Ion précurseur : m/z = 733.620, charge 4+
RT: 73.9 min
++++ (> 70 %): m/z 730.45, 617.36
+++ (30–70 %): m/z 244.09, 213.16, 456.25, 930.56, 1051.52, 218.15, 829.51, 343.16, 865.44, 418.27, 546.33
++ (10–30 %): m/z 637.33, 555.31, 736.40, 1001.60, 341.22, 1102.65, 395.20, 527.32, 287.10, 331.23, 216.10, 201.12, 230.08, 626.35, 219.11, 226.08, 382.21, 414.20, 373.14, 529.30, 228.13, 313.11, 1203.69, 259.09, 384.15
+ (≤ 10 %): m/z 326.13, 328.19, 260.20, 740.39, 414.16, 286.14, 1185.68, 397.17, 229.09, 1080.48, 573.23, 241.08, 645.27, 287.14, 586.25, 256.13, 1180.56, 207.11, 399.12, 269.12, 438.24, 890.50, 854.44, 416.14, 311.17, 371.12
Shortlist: {"LVQDVANNTNEEAGDGTTTATVLAQSIAK": "99%"}
Modified residues: none
Share of listed intensity explained: 77%
Cleavages seen: 18 of 28
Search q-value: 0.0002
Ion assignments:
218.15	y2
331.23	y3
418.27	y4
546.33	y5
617.36	y6
730.45	y7
829.51	y8
930.56	y9
1001.60	y10
1102.65	y11
1203.69	y12
213.16	b2
341.22	b3
456.25	b4
555.31	b5
626.35	b6
740.39	b7
854.44	b8
201.12	y2-NH3
529.30	y5-NH3
1185.68	y12-H2O
438.24	b4-H2O
1051.52	b10-H2O
1180.56	b11-H2O
527.32	a5
216.10	internal NT
228.13	internal VQ
229.09	internal NN
230.08	internal GDG
241.08	internal EE-H2O
244.09	internal QD
259.09	internal EE
269.12	internal AQS-H2O
286.14	internal DVA
287.14	internal AQS
343.16	internal VQD
373.14	internal NEE
414.20	internal QDVA

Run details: The digest was prepared with trypsin. Spectra from Q Exactive.